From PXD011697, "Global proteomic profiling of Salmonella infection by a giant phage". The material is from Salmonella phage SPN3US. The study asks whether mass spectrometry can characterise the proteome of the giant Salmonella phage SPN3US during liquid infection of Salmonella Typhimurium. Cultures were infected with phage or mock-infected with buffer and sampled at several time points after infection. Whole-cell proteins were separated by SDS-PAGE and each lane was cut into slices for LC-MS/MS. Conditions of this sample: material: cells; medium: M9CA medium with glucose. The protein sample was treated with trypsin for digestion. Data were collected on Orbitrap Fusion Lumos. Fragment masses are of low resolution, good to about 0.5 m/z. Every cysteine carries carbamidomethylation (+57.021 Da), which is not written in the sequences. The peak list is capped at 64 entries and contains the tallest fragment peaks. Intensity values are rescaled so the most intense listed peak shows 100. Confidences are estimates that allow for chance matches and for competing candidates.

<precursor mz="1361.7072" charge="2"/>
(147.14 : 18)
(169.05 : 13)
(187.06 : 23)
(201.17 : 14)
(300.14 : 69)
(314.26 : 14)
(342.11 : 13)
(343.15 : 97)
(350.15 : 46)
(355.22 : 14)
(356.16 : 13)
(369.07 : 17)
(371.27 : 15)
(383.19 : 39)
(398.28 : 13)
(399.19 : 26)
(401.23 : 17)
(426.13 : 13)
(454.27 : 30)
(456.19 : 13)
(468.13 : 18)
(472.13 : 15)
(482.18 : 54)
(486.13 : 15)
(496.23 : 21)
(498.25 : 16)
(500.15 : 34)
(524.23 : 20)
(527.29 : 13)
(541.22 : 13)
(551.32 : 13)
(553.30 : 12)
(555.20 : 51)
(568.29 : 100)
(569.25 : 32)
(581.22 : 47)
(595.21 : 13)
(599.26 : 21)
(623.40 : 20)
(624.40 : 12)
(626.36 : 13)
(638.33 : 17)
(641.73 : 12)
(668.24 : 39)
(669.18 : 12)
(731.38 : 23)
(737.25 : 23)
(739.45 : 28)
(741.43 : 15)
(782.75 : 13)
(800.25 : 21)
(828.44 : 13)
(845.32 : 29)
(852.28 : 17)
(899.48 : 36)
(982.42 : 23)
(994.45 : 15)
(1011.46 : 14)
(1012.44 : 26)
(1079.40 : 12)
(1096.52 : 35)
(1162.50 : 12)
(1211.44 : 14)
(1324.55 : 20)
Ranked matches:
- GELVTVSETLQQILDNHNYPQPVK [confident]
Chemical formula: C120H192N32O40; Explained intensity: 55%; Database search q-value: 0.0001
Matched peaks:
y5 568.29
y3 343.15
b3 300.14
b5-H2O 482.18
b6-H2O 581.22
b7-H2O 668.24
y9 1096.52
b5 500.15
y5 13C 569.25
y4-NH3 454.27
y7 845.32
b4 399.19
y6 731.38
b2 187.06
y8 982.42
b6 599.26
y11 1324.55
y1 147.14
a5 472.13
a4 371.27
y10 1211.44
b10-H2O 1011.46
y7-NH3 828.44
y5-NH3 551.32
b2-H2O 169.05
b7-H2O 13C 669.18
y20²⁺ 1162.50